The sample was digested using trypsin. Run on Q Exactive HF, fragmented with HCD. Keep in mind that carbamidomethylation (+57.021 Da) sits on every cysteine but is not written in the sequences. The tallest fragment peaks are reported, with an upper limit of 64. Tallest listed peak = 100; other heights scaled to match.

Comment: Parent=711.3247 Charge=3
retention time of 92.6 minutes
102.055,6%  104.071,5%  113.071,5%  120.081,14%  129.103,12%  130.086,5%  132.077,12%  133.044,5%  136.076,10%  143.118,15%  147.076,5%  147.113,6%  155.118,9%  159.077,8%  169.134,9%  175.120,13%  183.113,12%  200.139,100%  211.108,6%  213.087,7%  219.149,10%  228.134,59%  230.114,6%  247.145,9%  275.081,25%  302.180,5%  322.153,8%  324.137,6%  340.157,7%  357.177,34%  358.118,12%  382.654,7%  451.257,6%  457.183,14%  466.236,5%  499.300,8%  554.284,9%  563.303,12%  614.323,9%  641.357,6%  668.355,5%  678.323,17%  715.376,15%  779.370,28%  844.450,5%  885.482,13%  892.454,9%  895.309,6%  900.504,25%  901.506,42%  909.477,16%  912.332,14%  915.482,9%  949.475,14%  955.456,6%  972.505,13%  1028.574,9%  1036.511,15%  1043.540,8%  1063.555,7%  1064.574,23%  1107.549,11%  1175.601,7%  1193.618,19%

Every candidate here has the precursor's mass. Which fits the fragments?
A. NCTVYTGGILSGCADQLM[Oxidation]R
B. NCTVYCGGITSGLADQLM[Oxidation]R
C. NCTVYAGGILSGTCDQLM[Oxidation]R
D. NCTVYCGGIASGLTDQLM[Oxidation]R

Option: D; peptide: NCTVYCGGIASGLTDQLM[Oxidation]R.

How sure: secure
Peak identities:
mz,ion
133.04,immonium C(cam)
136.08,immonium Y
175.12,y1
275.08,b2
322.15,y2
357.18,internal-DQL
358.12,b3-H2O
457.18,b4-H2O
466.24,y8-H2O 2+
499.30,y4-CH4SO
554.28,y10 2+
563.30,y4
614.32,y5-CH4SO
678.32,y5
715.38,y6-CH4SO
779.37,y6
885.48,y8-CH4SO
892.45,y7
895.31,b8-NH3
912.33,b8
949.48,y8
972.51,y9-CH4SO
1036.51,y9
1107.55,y10
Likely co-fragmented peptide: LGGLTQAPGNPVLAVQINQDK [z=3] - y1 147.11, b3 228.13, b7 641.36, y7 844.45, b10 909.48, y9 1028.57